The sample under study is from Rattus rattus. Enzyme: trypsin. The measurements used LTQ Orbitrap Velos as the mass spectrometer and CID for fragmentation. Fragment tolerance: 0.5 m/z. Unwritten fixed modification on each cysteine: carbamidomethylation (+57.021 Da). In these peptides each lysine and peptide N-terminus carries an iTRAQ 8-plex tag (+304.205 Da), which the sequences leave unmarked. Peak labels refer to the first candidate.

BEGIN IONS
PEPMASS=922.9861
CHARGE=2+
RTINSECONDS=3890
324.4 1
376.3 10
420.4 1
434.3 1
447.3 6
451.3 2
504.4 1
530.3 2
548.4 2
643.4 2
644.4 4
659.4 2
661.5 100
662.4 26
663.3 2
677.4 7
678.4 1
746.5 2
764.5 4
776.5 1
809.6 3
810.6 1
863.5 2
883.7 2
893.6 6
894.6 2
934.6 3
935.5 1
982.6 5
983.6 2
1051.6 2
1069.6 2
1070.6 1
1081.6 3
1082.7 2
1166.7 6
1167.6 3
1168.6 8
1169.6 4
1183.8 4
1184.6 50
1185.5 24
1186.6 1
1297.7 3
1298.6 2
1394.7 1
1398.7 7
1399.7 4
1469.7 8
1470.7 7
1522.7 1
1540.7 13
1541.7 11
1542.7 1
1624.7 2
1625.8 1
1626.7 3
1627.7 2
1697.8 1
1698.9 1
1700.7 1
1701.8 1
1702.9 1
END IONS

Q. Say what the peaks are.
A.
376.3	b1
447.3	b2
451.3	y3
530.3	b3-H2O
548.4	b3
643.4	y5-H2O
644.4	y5-NH3
659.4	b4-H2O
661.5	y5
662.4	y5 13C
677.4	b4
678.4	b4 13C
746.5	b5-H2O
764.5	b5
776.5	y6
863.5	y7
893.6	b6-H2O
894.6	b6-H2O 13C
934.6	y8
935.5	y8 13C
982.6	b7
983.6	b7 13C
1051.6	b8-H2O
1069.6	b8
1070.6	b8 13C
1081.6	y9
1082.7	y9 13C
1166.7	b9-H2O
1168.6	y10
1169.6	y10 13C
1184.6	b9
1185.5	b9 13C
1297.7	y11
1298.6	y11 13C
1394.7	b11
1398.7	y12
1399.7	y12 13C
1469.7	y13
1470.7	y13 13C

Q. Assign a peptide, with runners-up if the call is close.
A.
  AATESFASDPILYR (prob. 0.99)